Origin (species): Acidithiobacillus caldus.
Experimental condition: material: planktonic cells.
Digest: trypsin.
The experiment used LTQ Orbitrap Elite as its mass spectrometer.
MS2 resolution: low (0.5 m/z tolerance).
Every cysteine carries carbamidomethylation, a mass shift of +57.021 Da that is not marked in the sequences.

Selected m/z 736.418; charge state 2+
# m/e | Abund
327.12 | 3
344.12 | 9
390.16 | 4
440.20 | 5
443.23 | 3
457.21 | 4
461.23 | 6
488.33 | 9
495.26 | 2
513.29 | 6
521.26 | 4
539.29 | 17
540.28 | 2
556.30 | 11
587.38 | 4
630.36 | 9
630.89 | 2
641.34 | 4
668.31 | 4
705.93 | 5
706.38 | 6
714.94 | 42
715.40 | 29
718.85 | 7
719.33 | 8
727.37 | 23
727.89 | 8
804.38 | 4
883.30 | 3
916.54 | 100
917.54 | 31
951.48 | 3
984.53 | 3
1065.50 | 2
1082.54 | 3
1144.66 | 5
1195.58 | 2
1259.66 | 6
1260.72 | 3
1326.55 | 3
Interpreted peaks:
488.33: y4
587.38: y5 +V
916.54: y8 +PTM
1144.66: y10 +GK(+43.01)
1259.66: y11 +D
630.36: y11^2+
556.30: b5
443.23: b8^2+ +PTM
984.53: b9 +V
539.29: b5-NH3
727.37: prec-H2O^2+
540.28: b5-NH3 M+1
917.54: y8 M+1
1260.72: y11 M+1
Peptide call: IVDGK(+43.01)PTMVTLVR - 90%
Modified residues: carbamylation on K5 | Formula: C64H114N18O19S | Theoretical neutral mass: 1470.8228 Da | Bond coverage: 5 of 12 | Protein's organism: Acidithiobacillus caldus | Neutral mass: 1470.821 Da | Residues the ladder does not order: I1-V2, G4-K5, P6-M8, T10-R13